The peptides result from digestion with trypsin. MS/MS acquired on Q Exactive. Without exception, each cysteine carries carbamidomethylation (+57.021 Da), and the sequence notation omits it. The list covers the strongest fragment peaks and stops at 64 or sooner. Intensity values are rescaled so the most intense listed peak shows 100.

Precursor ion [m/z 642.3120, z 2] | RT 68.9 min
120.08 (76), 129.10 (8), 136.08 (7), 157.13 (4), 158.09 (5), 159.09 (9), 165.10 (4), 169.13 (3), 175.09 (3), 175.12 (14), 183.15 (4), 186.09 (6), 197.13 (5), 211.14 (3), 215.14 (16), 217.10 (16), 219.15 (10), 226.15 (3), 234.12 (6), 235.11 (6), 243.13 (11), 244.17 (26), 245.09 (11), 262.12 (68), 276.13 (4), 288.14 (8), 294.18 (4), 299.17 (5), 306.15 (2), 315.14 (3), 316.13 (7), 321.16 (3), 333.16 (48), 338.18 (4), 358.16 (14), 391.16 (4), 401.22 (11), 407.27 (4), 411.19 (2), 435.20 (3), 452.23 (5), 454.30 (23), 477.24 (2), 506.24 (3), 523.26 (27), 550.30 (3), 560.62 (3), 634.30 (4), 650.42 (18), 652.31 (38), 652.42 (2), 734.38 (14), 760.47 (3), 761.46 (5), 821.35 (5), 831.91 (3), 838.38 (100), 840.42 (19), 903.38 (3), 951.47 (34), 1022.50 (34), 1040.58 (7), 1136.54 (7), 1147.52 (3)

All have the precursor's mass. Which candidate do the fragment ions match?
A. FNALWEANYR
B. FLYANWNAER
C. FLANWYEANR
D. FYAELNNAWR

Candidate A, FNALWEANYR.

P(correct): 0.99
Annotated peaks:
imm(F): 120.08
imm(Y): 136.08
y1-NH3: 158.09
imm(W): 159.09
y1: 175.12
int. NA: 186.09
a2: 234.12
b2-NH3: 245.09
b2: 262.12
int. NAL: 299.17
b3-H2O: 315.14
b3-NH3: 316.13
y2-NH3: 321.16
b3: 333.16
y2: 338.18
y6-NH3²⁺: 411.19
y3-NH3: 435.20
y3: 452.23
y4-NH3: 506.24
y4: 523.26
y5-H2O: 634.30
y5: 652.31
y6-NH3: 821.35
y6: 838.38
y7: 951.47
y8: 1022.50
y9: 1136.54